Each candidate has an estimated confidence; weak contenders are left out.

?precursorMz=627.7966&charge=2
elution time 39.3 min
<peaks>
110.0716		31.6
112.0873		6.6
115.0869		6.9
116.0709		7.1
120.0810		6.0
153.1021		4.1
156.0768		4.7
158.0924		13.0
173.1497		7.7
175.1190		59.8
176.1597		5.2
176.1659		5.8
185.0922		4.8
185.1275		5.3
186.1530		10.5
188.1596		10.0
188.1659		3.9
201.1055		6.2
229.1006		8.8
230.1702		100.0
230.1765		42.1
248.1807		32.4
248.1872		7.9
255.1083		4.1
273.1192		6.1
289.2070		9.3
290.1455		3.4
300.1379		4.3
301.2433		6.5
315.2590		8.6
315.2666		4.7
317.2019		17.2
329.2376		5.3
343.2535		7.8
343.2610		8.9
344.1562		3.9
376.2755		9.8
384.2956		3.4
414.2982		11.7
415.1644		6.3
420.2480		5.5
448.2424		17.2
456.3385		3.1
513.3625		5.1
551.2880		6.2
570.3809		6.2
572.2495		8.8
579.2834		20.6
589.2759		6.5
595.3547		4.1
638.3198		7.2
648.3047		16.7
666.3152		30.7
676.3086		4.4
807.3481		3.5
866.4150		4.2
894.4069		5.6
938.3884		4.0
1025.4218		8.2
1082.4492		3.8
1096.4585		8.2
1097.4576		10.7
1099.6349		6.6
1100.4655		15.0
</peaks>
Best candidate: (tmt)-SMMSPMADR
Match confidence: 99%
PTMs: a TMT 6/10/11-plex tag on the N-terminus
Formula: C47[13C]4H88N13[15N]O16S3
Monoisotopic mass: 1253.5769 Da
Precursor error: +1.4 ppm
Matched intensity: 51%
Backbone bonds with an ion: 7 of 8
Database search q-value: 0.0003
Source protein: Protein SON (SON, P18583)
Location: 1073-1081
Organism: Homo sapiens
Precursor neutral mass: 1253.579 Da
Peak identities: 112.0873 (imm R-NH3); 158.0924 (y1-NH3); 175.1190 (y1); 230.1702 (intact tag); 273.1192 (y2-NH3); 289.2070 (a1); 290.1455 (y2); 300.1379 (internal PMA); 317.2019 (b1); 344.1562 (y3-NH3); 415.1644 (internal PMAD); 420.2480 (a2); 448.2424 (b2); 551.2880 (a3); 572.2495 (y5-NH3); 579.2834 (b3); 589.2759 (y5); 638.3198 (a4); 648.3047 (b4-H2O); 666.3152 (b4); 676.3086 (y6); 807.3481 (y7); 866.4150 (a6); 894.4069 (b6); 938.3884 (y8)

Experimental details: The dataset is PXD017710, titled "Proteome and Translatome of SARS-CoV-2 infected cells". Taxon: Homo sapiens. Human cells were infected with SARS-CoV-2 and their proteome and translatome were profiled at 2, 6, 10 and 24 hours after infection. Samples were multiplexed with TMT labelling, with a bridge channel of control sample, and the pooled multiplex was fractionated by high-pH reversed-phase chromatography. The sample: run type: fraction series; material: cells; fraction: 5. Digestion: trypsin. Instrument = Q Exactive HF; fragmentation = HCD.